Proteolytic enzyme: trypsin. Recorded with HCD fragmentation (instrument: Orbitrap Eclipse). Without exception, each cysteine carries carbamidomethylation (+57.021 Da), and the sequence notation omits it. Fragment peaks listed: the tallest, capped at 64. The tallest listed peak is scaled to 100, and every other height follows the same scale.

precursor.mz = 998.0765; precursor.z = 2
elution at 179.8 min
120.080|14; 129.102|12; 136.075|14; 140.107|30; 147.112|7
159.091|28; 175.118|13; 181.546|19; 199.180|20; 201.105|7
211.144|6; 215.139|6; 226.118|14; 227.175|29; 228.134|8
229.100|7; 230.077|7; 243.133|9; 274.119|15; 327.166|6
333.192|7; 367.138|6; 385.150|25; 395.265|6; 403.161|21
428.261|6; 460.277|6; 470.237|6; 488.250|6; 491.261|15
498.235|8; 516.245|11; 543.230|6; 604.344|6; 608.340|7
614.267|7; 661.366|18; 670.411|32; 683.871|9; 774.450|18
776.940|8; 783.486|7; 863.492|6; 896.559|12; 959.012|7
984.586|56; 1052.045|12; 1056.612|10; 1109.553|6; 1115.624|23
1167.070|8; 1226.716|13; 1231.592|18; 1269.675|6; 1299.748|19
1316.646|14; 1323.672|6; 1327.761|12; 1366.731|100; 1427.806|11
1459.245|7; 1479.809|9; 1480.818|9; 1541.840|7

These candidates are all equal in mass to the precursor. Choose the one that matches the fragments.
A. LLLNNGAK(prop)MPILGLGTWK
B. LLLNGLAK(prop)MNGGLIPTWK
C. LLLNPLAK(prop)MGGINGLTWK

A.

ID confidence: probable, 90%
Identified fragments: 129.102 = y1-H2O, 147.112 = y1, 159.091 = immonium W, 199.180 = a2, 227.175 = b2, 228.134 = int GLG, 333.192 = y2, 491.261 = y4, 604.344 = y5, 608.340 = b6-NH3, 661.366 = y6, 774.450 = y7, 863.492 = b8-NH3, 984.586 = y9, 1115.624 = y10, 1299.748 = y11, 1427.806 = y13, 1541.840 = y14